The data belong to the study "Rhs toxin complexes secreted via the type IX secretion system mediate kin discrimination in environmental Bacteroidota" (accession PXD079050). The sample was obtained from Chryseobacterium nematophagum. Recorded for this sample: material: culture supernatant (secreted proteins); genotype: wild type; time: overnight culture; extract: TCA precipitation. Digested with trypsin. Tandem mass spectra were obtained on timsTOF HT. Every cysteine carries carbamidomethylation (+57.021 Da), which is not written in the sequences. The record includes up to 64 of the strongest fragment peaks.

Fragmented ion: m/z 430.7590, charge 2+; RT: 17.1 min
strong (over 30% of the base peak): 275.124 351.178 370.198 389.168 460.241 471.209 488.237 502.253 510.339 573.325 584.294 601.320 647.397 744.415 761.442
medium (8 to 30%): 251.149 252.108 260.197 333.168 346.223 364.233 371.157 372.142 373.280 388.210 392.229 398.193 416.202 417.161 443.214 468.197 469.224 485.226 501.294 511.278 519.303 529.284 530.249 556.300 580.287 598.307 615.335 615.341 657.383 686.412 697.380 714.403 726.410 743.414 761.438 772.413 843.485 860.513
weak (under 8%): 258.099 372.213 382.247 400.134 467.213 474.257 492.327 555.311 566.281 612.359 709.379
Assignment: VNHHLLK
Conf.: secure, 99%
Modifications: none
Monoisotopic mass: 859.5028 Da
Error: +0.7 ppm
Intensity explained: 70%
Cleavages seen: 6 of 6
Observed mass: 859.503 Da
Stretches of unproven order: none
Assignments:
b(5) 601.320
y(6) 761.442
y(5) 647.397
b(4) 488.237
y(4) 510.339
a(4) 460.241
internal NHH 389.168
b(3) 351.178
internal NHHL 502.253
y(6)-NH3 744.415
a(5) 573.325
b(4)-NH3 471.209
b(5)-NH3 584.294
internal HH 275.124
b(6) 714.403
p 860.513
internal HHL 388.210
y(3) 373.280
internal HLL 364.233
internal HHLL 501.294
internal HL 251.149
b(6)-NH3 697.380
a(6) 686.412
y(2) 260.197
internal NH 252.108
b(3)-H2O 333.168
y(4)-H2O 492.327